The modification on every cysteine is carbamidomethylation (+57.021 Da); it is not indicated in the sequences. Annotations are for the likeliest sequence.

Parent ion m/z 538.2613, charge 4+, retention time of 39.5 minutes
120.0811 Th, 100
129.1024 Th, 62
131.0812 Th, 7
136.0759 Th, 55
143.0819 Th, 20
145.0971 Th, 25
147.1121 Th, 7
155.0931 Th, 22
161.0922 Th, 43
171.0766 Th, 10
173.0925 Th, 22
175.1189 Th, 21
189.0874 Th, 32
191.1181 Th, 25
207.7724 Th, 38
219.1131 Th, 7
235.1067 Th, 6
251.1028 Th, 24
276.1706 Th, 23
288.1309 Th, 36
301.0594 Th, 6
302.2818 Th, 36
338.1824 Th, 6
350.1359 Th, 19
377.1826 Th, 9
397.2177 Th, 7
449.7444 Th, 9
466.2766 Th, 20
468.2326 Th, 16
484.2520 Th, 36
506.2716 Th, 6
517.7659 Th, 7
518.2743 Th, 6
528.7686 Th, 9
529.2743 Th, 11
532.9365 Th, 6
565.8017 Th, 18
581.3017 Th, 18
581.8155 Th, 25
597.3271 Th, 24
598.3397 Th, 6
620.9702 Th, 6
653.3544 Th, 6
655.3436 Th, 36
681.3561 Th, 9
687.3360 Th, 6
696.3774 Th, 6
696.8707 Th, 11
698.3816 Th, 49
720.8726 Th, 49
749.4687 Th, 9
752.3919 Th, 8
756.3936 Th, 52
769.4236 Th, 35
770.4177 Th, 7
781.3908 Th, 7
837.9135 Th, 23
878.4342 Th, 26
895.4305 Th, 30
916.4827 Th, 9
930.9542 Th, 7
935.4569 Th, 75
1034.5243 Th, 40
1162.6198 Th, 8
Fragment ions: 175.1189 = y1, 338.1824 = y2, 466.2766 = y3, 581.3017 = y4, 781.3908 = y6, 878.4342 = y7, 935.4569 = y8, 468.2326 = y8^2, 1034.5243 = y9, 517.7659 = y9^2, 1162.6198 = y10, 581.8155 = y10^2, 655.3436 = y11^2, 720.8726 = y12^2, 756.3936 = y13^2, 837.9135 = y14^2, 895.4305 = y15^2, 930.9542 = y16^2, 620.9702 = y16^3, 189.0874 = b2, 171.0766 = b2-H2O, 161.0922 = a2, 145.0971 = internal TA-CO, 173.0925 = internal TA, 235.1067 = internal YA, 276.1706 = internal FK, 350.1359 = internal ADY, 120.0811 = immonium F, 136.0759 = immonium Y
Assignment: TSTADYAMFKVGPEADKYR
Confidence: very high
Lower-ranked matches: none close
Modifications: none
Formula: C95H144N24O31S
Monoisotopic mass: 2149.0150 Da
Intensity explained: 58%
From protein: Fibrinogen gamma chain (FGG, P02679)
Location: 283-301
Order not shown by the fragments: T1-S2, E14-A15

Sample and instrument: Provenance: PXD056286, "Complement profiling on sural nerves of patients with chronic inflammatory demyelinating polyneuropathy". The sample is from Homo sapiens. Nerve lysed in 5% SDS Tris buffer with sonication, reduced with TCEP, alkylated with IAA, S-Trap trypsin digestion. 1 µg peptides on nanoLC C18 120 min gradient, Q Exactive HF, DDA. The digest was prepared with trypsin. Instrument: Q Exactive HF (fragmentation by HCD).